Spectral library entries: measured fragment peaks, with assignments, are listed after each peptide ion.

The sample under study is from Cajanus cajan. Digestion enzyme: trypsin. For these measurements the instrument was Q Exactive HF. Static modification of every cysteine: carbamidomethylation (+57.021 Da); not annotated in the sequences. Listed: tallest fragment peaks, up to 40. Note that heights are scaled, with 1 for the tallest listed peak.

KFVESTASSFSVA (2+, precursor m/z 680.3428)
159.113[0.56] "SV-CO internal"
183.149[0.06]
187.108[0.39] "SV internal"
189.123[0.31] "y2"
207.112[0.24] "SF-CO internal"
217.097[0.35] "SF-H2O internal"
222.213[0.62]
235.108[0.16] "SF internal"
302.552[0.14]
304.129[0.55] "SSF-H2O internal"
322.139[0.07] "SSF internal"
357.228[0.06] "b3-H2O"
371.157[0.07]
373.197[0.07] "b7-H2O²⁺"
375.238[0.14] "b3"
391.161[0.13]
409.172[0.07] "SSFS internal"
416.712[0.07] "b8-H2O²⁺"
444.260[0.12]
460.230[0.07] "b9-H2O²⁺"
486.270[0.07] "b4-H2O"
504.280[0.25] "b4"
573.303[0.12] "b5-H2O"
591.314[0.07] "b5"
674.349[0.18] "b6-H2O"
692.361[0.31] "b6"
745.388[0.17] "b7-H2O"
763.398[0.65] "b7"
814.406[0.13]
832.417[0.40] "b8-H2O"
850.431[0.59] "b8"
901.439[0.31]
909.468[0.06] "a9"
919.452[0.72] "b9-H2O"
937.463[0.76] "b9"
1066.517[0.19] "b10-H2O"
1084.524[0.17] "b10"
1135.536[0.18]
1153.550[1.00] "b11-H2O"
1171.559[0.25] "b11"
Confidence: 95%

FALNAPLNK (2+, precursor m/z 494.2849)
130.086[0.24] "y1-NH3"
131.118[0.13]
145.097[0.29]
147.113[0.35] "y1"
155.082[0.13]
157.134[0.14] "AL-CO internal"
173.092[0.20]
183.149[0.14]
185.129[0.19] "AL internal"
187.144[0.27]
191.118[0.67] "a2"
197.128[0.18]
201.087[0.17]
201.124[0.34]
219.113[0.51] "b2"
228.134[0.17] "LN internal"
242.150[0.36]
244.130[0.15] "y2-NH3"
260.197[0.41]
261.156[0.46] "y2"
268.165[0.20]
299.171[0.15] "ALN internal"
314.171[0.32]
325.187[0.27] "PLN internal"
371.229[0.17]
396.225[0.14] "LNAP internal"
460.276[0.34]
471.293[1.00] "y4"
542.330[0.34] "y5"
573.361[0.54]
639.347[0.17] "y6-NH3"
646.315[0.25]
656.373[0.36] "y6"
683.411[0.14]
684.394[0.36]
701.420[0.29]
759.400[0.17]
769.457[0.30] "y7"
814.505[0.23]
840.492[0.15] "y8"
Confidence: 99%

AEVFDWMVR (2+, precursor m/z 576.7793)
147.112[0.09]
155.082[0.15]
159.091[0.13] "imm. W"
173.092[0.53] "a2"
175.119[0.53] "y1"
201.087[0.79] "b2"
213.159[0.08]
256.165[0.16]
301.186[0.66]
376.198[0.12]
444.888[0.09]
560.318[0.14]
591.307[0.82] "y4"
706.334[0.40] "y5"
853.402[1.00] "y6"
952.467[0.55] "y7"
Confidence: 99%